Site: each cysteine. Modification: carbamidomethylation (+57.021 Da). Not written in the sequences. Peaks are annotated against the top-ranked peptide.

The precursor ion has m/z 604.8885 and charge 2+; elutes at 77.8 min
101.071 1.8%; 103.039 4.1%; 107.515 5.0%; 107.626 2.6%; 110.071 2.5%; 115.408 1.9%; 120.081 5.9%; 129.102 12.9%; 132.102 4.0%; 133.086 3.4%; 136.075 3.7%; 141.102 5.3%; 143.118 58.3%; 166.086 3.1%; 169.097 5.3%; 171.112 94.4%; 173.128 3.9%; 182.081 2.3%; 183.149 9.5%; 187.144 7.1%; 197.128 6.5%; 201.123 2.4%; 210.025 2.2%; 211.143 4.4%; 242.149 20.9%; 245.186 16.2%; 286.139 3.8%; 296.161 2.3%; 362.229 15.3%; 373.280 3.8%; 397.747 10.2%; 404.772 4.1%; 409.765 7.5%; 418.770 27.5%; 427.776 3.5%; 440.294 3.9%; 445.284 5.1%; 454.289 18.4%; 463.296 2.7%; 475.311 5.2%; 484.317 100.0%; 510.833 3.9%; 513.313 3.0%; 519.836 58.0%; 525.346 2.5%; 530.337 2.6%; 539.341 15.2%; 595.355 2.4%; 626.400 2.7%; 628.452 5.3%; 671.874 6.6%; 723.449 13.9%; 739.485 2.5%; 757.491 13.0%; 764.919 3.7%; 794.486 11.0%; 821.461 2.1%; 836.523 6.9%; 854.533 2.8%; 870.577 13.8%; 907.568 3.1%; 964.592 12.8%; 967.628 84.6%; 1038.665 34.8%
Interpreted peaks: y8(2+) at 484.317; b2 at 171.112; y8 at 967.628; a2 at 143.118; y9(2+) at 519.836; y9 at 1038.665; b3 at 242.149; y2 at 245.186; b10(2+) at 539.341; int PIERVK at 723.449; y7 at 870.577; y6 at 757.491; b9 at 964.592; int PI-CO at 183.149; int AP at 169.097; int AP-CO at 141.102; y5 at 628.452; y8-H2O(2+) at 475.311; int PI at 211.143; y1 at 132.102; y9-H2O(2+) at 510.833; y3 at 373.280; int ERVK at 513.313; b10-H2O(2+) at 530.337; y6-H2O at 739.485; int PIERV at 595.355
Match: AVAPIERVKLL (prob. 99%)
PTMs: none
Theoretical neutral mass: 1207.7652 Da
Measured neutral mass: 1207.762 Da

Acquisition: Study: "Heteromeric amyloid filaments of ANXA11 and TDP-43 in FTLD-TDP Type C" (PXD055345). Organism of origin: Homo sapiens. Recorded for this sample: material: prefrontal cortex, sarkosyl-insoluble filament extract; clinical group: FTLD-TDP type C; extract: sarkosyl-insoluble, chymotrypsin digest; fraction: 1. The protease here was chymotrypsin. The spectra come from Q Exactive Plus, and fragmentation was by HCD.